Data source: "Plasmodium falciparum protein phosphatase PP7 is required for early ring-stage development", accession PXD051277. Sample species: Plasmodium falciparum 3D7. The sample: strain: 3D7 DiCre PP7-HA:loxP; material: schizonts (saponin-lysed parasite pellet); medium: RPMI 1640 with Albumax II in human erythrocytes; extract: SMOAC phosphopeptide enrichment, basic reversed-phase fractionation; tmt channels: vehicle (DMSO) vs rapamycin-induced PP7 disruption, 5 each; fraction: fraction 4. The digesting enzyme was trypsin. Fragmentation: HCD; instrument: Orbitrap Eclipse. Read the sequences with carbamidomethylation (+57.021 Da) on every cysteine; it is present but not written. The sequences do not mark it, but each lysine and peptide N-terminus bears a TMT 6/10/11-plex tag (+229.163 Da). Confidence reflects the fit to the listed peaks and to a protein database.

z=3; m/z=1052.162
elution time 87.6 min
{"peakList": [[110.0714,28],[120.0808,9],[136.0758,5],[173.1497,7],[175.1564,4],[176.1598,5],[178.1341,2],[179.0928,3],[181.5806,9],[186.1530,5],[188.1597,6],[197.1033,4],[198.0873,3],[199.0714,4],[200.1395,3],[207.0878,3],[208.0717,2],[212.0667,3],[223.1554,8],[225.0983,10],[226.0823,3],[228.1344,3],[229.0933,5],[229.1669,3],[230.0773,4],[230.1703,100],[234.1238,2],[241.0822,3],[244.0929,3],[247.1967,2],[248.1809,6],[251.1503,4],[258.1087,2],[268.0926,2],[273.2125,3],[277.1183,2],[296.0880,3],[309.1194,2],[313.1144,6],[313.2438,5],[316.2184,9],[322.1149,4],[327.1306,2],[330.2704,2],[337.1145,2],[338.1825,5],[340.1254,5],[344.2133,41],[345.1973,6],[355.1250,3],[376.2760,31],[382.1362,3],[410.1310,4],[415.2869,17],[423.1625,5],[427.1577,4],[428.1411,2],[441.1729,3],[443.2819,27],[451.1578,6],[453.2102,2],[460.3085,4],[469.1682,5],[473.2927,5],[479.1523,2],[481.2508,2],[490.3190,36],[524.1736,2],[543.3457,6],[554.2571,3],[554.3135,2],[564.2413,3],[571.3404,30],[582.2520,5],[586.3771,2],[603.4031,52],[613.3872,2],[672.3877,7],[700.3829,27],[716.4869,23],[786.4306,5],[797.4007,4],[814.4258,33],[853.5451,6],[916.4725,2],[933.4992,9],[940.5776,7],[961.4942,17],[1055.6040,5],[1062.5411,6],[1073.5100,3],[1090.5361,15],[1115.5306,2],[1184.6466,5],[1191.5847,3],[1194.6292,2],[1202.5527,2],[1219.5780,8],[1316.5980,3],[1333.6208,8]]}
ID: NVQENFEENT[Phospho]DNNIEDSHILNK [very high]
Modified residues: phosphorylation on T10
Molecular formula: C124[13C]8H207N34[15N]2O51P
Share of listed intensity explained: 80%
Bond coverage: 17 of 21
Source protein: Uncharacterized protein (PF3D7_1345400, A0A5K1K9F6)
Position in protein: 50-71
Protein's organism: Plasmodium falciparum
Order taken from the database: T10-I14
Peak annotations:
ion	m/z
tag ion	230.1703
y3	603.4031
b1	344.2133
y2	490.3190
b5	814.4258
y1	376.2760
b3	571.3404
imm H	110.0714
b4	700.3829
b2	443.2819
y4	716.4869
a2	415.2869
b6	961.4942
b7	1090.5361
int. SH	225.0983
a6	933.4992
a1	316.2184
imm F	120.0808
b8	1219.5780
b9	1333.6208
int. HI-CO	223.1554
a4	672.3877
y6	940.5776
a3	543.3457
a7	1062.5411
y5	853.5451
y8	1184.6466
y2-NH3	473.2927
int. SHI	338.1825
int. DSH	340.1254
y7	1055.6040
int. EDSH	469.1682
int. NN	229.0933
a5	786.4306
int. DN	230.0773
int. DSH-H2O	322.1149
b5-NH3	797.4007
int. SH-CO	197.1033
int. HI	251.1503
b7-NH3	1073.5100
int. EN-H2O	226.0823
b9-NH3	1316.5980
a8	1191.5847
int. VQ-CO	200.1395
int. SH-H2O	207.0878
int. VQ	228.1344
int. EN	244.0929
int. DSHI	453.2102
b8-NH3	1202.5527
y3-NH3	586.3771
int. QE	258.1087
b3-NH3	554.3135
int. FE	277.1183